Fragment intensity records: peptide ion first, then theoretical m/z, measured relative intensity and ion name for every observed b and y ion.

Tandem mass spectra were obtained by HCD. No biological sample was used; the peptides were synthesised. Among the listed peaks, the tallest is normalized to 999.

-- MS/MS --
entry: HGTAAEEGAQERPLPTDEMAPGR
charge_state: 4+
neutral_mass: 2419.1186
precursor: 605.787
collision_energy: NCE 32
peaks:
(1010.955 m/z, 47) <b19++>;(973.441 m/z, 47) <y9>;(945.435 m/z, 515) <b18++>;(927.444 m/z, 94) <y17++>;(880.914 m/z, 437) <b17++>;(876.388 m/z, 140) <y8>
(862.923 m/z, 156) <y16++>;(834.412 m/z, 109) <y15++>;(823.400 m/z, 109) <b16++>;(798.894 m/z, 187) <y14++>;(775.340 m/z, 343) <y7>;(753.316 m/z, 312) <b8>
(734.864 m/z, 156) <y13++>;(724.350 m/z, 983) <b14++>;(696.295 m/z, 140) <b7>;(670.343 m/z, 62) <y12++>;(660.313 m/z, 281) <y6>;(619.281 m/z, 234) <b12++>
(567.252 m/z, 390) <b6>;(549.269 m/z, 78) <b16+++>;(531.271 m/z, 718) <y5>;(487.224 m/z, 109) <y9++>;(438.210 m/z, 343) <b5>;(413.190 m/z, 62) <b12+++>
(412.680 m/z, 31) <b9++>;(400.230 m/z, 921) <y4>;(377.162 m/z, 140) <b8++>;(367.172 m/z, 94) <b4>;(348.651 m/z, 109) <b7++>;(329.193 m/z, 999) <y3>
(284.130 m/z, 47) <b6++>;(232.140 m/z, 78) <y2>;(200.619 m/z, 47) <y4++>;(195.088 m/z, 250) <b2>;(175.119 m/z, 219) <y1>;(165.100 m/z, 172) <y3++>

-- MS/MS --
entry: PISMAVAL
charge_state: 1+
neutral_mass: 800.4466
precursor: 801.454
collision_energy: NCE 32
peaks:
(670.359 m/z, 120) <b7>;(599.322 m/z, 330) <b6>;(500.254 m/z, 999) <b5>;(429.217 m/z, 360) <b4>;(298.176 m/z, 639) <b3>;(211.144 m/z, 280) <b2>
(203.139 m/z, 40) <y2>

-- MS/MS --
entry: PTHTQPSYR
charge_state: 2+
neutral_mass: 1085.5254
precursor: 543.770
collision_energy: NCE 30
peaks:
(989.480 m/z, 120) <y8>;(888.432 m/z, 230) <y7>;(751.373 m/z, 679) <y6>;(650.326 m/z, 310) <y5>;(565.273 m/z, 90) <b5>;(522.267 m/z, 559) <y4>
(495.244 m/z, 340) <y8++>;(444.720 m/z, 999) <y7++>;(437.214 m/z, 70) <b4>;(338.182 m/z, 20) <y2>;(336.167 m/z, 60) <b3>;(199.108 m/z, 80) <b2>
(175.119 m/z, 210) <y1>

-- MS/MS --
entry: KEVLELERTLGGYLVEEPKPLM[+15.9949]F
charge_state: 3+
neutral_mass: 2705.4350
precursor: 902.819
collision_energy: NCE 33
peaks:
(1488.806 m/z, 55) <b13>;(1325.742 m/z, 41) <b12>;(1289.677 m/z, 27) <y22++>;(1268.721 m/z, 27) <b11>;(1225.156 m/z, 55) <y21++>;(1218.644 m/z, 41) <y10>
(1211.699 m/z, 41) <b10>;(1197.668 m/z, 41) <b21++>;(1175.622 m/z, 82) <y20++>;(1119.080 m/z, 41) <y19++>;(1105.560 m/z, 110) <y9>;(1098.615 m/z, 27) <b9>
(1054.558 m/z, 41) <y18++>;(1006.491 m/z, 151) <y8>;(998.016 m/z, 27) <y17++>;(997.568 m/z, 27) <b8>;(980.025 m/z, 68) <b17++>;(915.504 m/z, 96) <b16++>
(877.449 m/z, 96) <y7>;(850.983 m/z, 178) <b15++>;(841.467 m/z, 41) <b7>;(801.448 m/z, 356) <b14++>;(748.406 m/z, 561) <y6>;(744.906 m/z, 465) <b13++>
(663.375 m/z, 205) <b12++>;(651.353 m/z, 55) <y5>;(634.864 m/z, 55) <b11++>;(606.353 m/z, 68) <b10++>;(599.340 m/z, 82) <b5>;(549.811 m/z, 55) <b9++>
(523.258 m/z, 999) <y4>;(499.287 m/z, 27) <b8++>;(470.297 m/z, 123) <b4>;(426.206 m/z, 96) <y3>;(357.213 m/z, 246) <b3>;(313.122 m/z, 588) <y2>
(258.145 m/z, 219) <b2>;(166.086 m/z, 82) <y1>

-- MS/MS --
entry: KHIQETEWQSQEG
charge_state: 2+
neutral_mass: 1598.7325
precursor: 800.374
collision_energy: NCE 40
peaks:
(1267.607 m/z, 60) <b10>;(1180.575 m/z, 119) <b9>;(1052.516 m/z, 447) <b8>;(866.437 m/z, 999) <b7>;(737.394 m/z, 239) <b6>;(736.326 m/z, 60) <y12++>
(636.346 m/z, 313) <b5>;(634.307 m/z, 45) <b10++>;(590.791 m/z, 60) <b9++>;(548.231 m/z, 30) <y5>;(526.762 m/z, 179) <b8++>;(507.304 m/z, 209) <b4>
(433.722 m/z, 75) <b7++>;(420.173 m/z, 75) <y4>;(379.245 m/z, 716) <b3>;(369.201 m/z, 60) <b6++>;(333.140 m/z, 134) <y3>;(266.161 m/z, 865) <b2>
(205.082 m/z, 119) <y2>

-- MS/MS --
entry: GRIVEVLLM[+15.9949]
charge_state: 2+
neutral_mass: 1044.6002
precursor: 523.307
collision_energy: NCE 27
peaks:
(880.561 m/z, 559) <b8>;(767.477 m/z, 669) <b7>;(654.393 m/z, 280) <b6>;(555.325 m/z, 90) <b5>;(440.784 m/z, 20) <b8++>;(426.282 m/z, 40) <b4>
(392.221 m/z, 90) <y3>;(384.242 m/z, 70) <b7++>;(327.700 m/z, 30) <b6++>;(279.137 m/z, 619) <y2>;(166.053 m/z, 999) <y1>

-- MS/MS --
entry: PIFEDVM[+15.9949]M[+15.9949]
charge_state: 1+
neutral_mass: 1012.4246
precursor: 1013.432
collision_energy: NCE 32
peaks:
(848.386 m/z, 60) <b7>;(701.350 m/z, 280) <b6>;(602.282 m/z, 999) <b5>;(487.255 m/z, 330) <b4>;(412.157 m/z, 60) <y3>;(358.213 m/z, 190) <b3>
(313.089 m/z, 579) <y2>;(211.144 m/z, 420) <b2>;(166.053 m/z, 70) <y1>

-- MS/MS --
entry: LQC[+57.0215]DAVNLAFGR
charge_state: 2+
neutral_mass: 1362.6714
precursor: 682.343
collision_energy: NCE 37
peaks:
(1250.595 m/z, 20) <y11>;(1122.536 m/z, 999) <y10>;(962.505 m/z, 410) <y9>;(847.478 m/z, 639) <y8>;(776.441 m/z, 370) <y7>;(677.373 m/z, 619) <y6>
(563.330 m/z, 200) <y5>;(517.208 m/z, 20) <b4>;(450.246 m/z, 340) <y4>;(402.181 m/z, 50) <b3>;(379.209 m/z, 210) <y3>;(242.150 m/z, 450) <b2>
(232.140 m/z, 170) <y2>;(175.119 m/z, 160) <y1>

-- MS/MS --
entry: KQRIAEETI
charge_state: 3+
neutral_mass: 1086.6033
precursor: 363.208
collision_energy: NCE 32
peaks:
(855.468 m/z, 490) <b7>;(726.426 m/z, 529) <b6>;(597.383 m/z, 160) <b5>;(526.346 m/z, 60) <b4>;(478.762 m/z, 110) <b8++>;(428.238 m/z, 400) <b7++>
(413.262 m/z, 150) <b3>;(363.716 m/z, 519) <b6++>;(299.195 m/z, 180) <b5++>;(263.677 m/z, 50) <b4++>;(257.161 m/z, 30) <b2>;(233.150 m/z, 140) <y2>
(207.135 m/z, 30) <b3++>;(132.102 m/z, 999) <y1>

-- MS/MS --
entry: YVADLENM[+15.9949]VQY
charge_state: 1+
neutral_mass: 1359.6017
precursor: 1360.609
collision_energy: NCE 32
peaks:
(1051.476 m/z, 270) <b9>;(952.408 m/z, 929) <b8>;(805.373 m/z, 619) <b7>;(691.330 m/z, 579) <b6>;(670.286 m/z, 230) <y5>;(562.287 m/z, 330) <b5>
(449.203 m/z, 999) <b4>;(263.139 m/z, 430) <b2>

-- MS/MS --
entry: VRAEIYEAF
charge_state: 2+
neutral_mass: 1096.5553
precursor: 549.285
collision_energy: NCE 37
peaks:
(932.484 m/z, 160) <b8>;(861.446 m/z, 999) <b7>;(732.404 m/z, 450) <b6>;(569.341 m/z, 470) <b5>;(456.257 m/z, 340) <b4>;(327.214 m/z, 20) <b3>
(256.177 m/z, 40) <b2>;(237.123 m/z, 230) <y2>;(166.086 m/z, 939) <y1>